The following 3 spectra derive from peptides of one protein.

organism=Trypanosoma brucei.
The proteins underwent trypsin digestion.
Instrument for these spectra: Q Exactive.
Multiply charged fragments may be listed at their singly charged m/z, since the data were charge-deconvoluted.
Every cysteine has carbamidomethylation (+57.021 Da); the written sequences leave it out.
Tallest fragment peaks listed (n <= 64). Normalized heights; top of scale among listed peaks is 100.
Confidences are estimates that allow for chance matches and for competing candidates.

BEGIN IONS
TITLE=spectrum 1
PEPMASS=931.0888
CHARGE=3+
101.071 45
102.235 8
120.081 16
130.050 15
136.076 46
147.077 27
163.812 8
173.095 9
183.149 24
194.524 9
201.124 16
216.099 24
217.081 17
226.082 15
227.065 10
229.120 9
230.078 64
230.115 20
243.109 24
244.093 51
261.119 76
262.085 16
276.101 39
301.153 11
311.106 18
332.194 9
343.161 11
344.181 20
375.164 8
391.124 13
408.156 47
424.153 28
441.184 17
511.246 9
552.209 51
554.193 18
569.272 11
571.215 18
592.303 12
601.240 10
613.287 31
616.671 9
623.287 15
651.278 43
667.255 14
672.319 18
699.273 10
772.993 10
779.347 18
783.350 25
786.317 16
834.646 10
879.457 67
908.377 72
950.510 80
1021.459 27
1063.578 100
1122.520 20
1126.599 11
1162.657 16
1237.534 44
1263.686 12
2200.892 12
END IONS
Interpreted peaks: 261.12 y2, 908.38 b7, 552.21 b4, 244.09 y2-NH3, 408.16 y3, 136.08 immonium Y, 101.07 immonium Q, 1237.53 b10, 651.28 b5, 276.10 internal M[+15.9949]Q, 424.15 b3, 147.08 y1, 1021.46 b8, 243.11 y2-H2O, 216.10 internal QS, 230.12 internal TQ, 1122.52 b9, 344.18 internal ELT, 779.35 b6, 554.19 y4-NH3, 571.22 y4, 311.11 internal YM[+15.9949], 217.08 internal TD, 120.08 immonium F, 262.09 internal M[+15.9949]N, 786.32 y6, 623.29 a5, 130.05 y1-NH3, 391.12 y3-NH3, 699.27 y5
Hits:
- FEM[+15.9949]QVQELTDIATQLNQSQYM[+15.9949]NQ (0.99)

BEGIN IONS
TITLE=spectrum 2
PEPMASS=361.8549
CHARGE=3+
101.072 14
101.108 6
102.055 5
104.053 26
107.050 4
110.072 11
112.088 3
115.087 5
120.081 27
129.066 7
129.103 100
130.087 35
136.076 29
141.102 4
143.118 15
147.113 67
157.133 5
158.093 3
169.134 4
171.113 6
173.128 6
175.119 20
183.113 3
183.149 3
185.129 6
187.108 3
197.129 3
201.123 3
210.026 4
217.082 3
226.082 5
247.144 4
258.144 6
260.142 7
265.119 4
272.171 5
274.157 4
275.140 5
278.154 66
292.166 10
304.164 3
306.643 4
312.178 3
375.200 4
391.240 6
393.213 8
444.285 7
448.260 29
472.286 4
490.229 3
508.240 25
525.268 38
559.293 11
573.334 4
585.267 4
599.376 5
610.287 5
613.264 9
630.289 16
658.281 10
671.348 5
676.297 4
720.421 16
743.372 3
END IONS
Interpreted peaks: 129.10 y1-H2O, 147.11 y1, 278.15 y2, 130.09 y1-NH3, 448.26 y4, 136.08 immonium Y, 104.05 immonium M, 508.24 b4, 143.12 internal GI-CO, 101.07 immonium Q, 559.29 y5-NH3, 292.17 b2, 393.21 b3, 260.14 y2-H2O, 391.24 y3, 171.11 internal GI, 101.11 a1, 275.14 b2-NH3, 274.16 b2-H2O, 375.20 b3-H2O, 676.30 b6-NH3, 265.12 internal YT, 217.08 internal TD, 490.23 b4-H2O
Hits:
- KYTDQGIMK (0.99)

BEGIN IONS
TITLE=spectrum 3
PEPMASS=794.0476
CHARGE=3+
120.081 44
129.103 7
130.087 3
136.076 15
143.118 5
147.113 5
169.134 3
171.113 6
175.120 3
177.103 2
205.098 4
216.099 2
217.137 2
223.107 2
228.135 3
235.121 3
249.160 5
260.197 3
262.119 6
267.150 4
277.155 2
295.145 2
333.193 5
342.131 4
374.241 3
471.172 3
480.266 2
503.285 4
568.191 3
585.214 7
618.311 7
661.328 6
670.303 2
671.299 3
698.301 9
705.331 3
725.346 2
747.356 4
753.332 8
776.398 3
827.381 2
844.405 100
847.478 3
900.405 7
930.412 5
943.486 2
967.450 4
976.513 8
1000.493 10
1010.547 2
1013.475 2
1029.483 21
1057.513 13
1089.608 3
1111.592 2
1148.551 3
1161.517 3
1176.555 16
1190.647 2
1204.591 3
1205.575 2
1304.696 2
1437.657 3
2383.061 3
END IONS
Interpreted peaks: 844.41 y7, 120.08 immonium F, 1029.48 b9, 1176.56 b10, 136.08 immonium Y, 1057.51 y10, 1000.49 y9, 698.30 internal PEDENI, 585.21 internal PEDEN, 129.10 y1-H2O, 618.31 y5, 262.12 internal FGG, 930.41 b8, 249.16 a2, 147.11 y1, 747.36 y6, 267.15 internal FF-CO, 342.13 internal PED, 205.10 internal FG, 503.29 y4, 671.30 b5, 471.17 internal PEDE, 374.24 y3, 235.12 internal PH, 228.14 internal NI, 130.09 y1-NH3, 1437.66 b13, 260.20 y2, 1148.55 a10, 1204.59 y11, 295.15 internal FF, 827.38 y7-NH3, 177.10 internal FG-CO, 277.16 b2
Hits:
- YLPHCTTGVFFGGVPEDENIK (0.99)

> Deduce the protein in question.
RNA helicase (Tb10.70.7730, Q38CI6).

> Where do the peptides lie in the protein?
YLPHCTTGVFFGGVPEDENIK (135-155), KYTDQGIMK (400-408), FEMQVQELTDIATQLNQSQYMNQ (414-436).

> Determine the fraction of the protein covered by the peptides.
12%, that is 53 of 436 residues.